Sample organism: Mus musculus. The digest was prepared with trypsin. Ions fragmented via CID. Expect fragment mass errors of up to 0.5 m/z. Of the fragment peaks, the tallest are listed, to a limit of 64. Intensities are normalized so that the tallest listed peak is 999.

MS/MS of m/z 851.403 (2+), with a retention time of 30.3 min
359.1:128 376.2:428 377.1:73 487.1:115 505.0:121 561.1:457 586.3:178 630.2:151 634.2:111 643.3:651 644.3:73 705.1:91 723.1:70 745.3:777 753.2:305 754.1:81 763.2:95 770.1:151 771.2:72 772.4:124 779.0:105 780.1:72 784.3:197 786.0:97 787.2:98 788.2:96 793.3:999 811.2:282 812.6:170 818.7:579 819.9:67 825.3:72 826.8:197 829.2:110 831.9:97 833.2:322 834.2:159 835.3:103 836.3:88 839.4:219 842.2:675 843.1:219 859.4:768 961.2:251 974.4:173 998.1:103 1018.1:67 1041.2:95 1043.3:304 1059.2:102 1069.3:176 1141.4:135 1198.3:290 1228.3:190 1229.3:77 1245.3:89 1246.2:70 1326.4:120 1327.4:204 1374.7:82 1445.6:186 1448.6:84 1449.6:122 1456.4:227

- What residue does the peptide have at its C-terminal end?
  Lysine [K].

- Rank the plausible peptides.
  (+229.16)-ESDS(+79.97)DSEGPIK(+229.16)
Reliability: 90%
Alternative assignments: (+229.16)-ES(+79.97)DSDSEGPIK(+229.16), 5%

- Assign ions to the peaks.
  b1 or y1-NH3 (359.1), y1 (376.2), y1 iso1 (377.1), b3 (561.1), y3 (586.3), b4-H3PO4 (630.2), y4 (643.3), y4 iso1 (644.3), b5-H3PO4 (745.3), y5 (772.4), b5-H2O (825.3), precursor-H2O 2+ (842.2), y6 (859.4), y7 (974.4), b8-H3PO4 (1018.1), b7-H2O (1041.2), y8-H3PO4 (1043.3), b7 (1059.2), y8 (1141.4), b10-H3PO4 (1228.3), b10-H3PO4 iso1 (1229.3), b10 (1326.4)

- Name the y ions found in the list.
  y1, y3, y4, y5, y6, y7 and y8.

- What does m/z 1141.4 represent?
  That's y8 at m/z 1141.4, in other words the last 8 residues (SDSEGPIK), charge 1+.

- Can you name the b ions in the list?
  b3, b7 and b10.